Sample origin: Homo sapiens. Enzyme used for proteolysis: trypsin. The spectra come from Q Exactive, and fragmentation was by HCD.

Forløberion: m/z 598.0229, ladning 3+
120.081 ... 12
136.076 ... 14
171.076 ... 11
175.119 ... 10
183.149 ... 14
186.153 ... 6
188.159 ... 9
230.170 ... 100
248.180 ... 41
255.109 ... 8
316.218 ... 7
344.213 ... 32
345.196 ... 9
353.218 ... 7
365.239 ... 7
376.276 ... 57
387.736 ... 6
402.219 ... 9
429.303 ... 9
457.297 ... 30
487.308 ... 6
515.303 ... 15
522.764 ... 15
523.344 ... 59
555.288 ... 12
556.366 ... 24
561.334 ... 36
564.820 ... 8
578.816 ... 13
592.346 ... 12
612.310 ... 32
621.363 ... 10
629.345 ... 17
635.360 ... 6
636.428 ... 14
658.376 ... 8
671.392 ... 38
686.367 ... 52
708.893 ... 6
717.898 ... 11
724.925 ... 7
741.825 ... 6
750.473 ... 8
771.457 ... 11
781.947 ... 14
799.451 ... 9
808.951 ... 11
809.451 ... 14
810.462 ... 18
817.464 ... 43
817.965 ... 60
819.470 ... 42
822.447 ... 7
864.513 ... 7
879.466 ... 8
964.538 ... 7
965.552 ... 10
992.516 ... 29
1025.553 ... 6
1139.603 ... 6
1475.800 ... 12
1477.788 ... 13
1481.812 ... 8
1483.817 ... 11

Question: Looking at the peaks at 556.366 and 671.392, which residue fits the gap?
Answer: The match is aspartate (D): gap 115.026, residue mass 115.027.

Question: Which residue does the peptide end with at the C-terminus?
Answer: Lysine, i.e. K.

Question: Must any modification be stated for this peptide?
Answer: Yes. Present: a TMT 6/10/11-plex tag on the N-terminus and a TMT 6/10/11-plex tag on K11.

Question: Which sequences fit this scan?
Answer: [TMT6plex]-NIVDRTNNLFK[TMT6plex]
ID confidence: 99%

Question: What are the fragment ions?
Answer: F immonium = 120.081 | intact tag = 230.170 | a(1) = 316.218 | b(1) = 344.213 | y(1) = 376.276 | a(2) = 429.303 | b(2) = 457.297 | y(2) = 523.344 | b(3) = 556.366 | y(7)^2 = 561.334 | b(8)^2 = 578.816 | p-NH3^3 = 592.346 | b(9)^2 = 635.360 | y(3) = 636.428 | b(4) = 671.392 | b(10)^2 = 708.893 | y(10)^2 = 724.925 | y(4) = 750.473 | b(5)-NH3 = 810.462 | y(5) = 864.513 | b(7)-NH3 = 1025.553 | b(8)-NH3 = 1139.603

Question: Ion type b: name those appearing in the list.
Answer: b1, b2, b3, b4, b8, b9 and b10.

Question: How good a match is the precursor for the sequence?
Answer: The theoretical value, m/z 598.0209, yields a relative error of +3.3 ppm.